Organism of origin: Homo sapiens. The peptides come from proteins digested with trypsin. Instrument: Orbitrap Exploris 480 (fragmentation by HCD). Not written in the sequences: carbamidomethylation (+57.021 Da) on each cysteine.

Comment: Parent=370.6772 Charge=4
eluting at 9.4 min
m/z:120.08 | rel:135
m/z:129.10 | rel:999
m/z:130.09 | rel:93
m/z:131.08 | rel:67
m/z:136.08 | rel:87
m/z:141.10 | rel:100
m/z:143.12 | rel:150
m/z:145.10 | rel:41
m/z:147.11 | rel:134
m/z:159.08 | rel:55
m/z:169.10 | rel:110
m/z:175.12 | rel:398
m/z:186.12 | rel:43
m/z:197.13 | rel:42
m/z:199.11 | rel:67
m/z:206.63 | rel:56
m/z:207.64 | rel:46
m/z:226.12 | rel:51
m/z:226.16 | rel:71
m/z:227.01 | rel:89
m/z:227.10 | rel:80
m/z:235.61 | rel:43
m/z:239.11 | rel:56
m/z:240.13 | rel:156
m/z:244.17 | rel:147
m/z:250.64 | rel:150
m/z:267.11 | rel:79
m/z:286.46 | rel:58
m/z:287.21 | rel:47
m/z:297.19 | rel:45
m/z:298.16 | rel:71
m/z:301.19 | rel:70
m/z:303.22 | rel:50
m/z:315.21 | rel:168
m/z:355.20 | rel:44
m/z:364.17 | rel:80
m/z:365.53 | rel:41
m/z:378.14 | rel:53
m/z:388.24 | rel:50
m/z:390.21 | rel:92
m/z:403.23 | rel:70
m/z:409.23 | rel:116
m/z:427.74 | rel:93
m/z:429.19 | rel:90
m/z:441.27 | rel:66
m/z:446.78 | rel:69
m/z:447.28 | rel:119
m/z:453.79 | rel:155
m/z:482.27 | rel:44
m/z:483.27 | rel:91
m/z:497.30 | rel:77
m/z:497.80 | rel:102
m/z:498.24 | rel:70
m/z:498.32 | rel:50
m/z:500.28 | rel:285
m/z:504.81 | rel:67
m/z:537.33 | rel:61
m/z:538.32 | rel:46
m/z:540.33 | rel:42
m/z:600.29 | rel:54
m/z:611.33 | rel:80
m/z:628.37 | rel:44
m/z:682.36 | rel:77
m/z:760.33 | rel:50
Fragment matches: 129.10 y1-H2O, 130.09 y1-NH3, 147.11 y1, 186.12 y2-H2O, 239.11 a2, 267.11 b2, 286.46 y7^3+, 364.17 y3, 378.14 b3-H2O, 429.19 y7^2+, 600.29 y5, 760.33 y6
Assignment: HEEKVPCHVCGK
Confidence: 90%
Modified residues: only the fixed ones
Theoretical neutral mass: 1478.6759 Da
Intensity explained: 28%
Bond coverage: 6 of 11
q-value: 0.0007
Taxon: Homo sapiens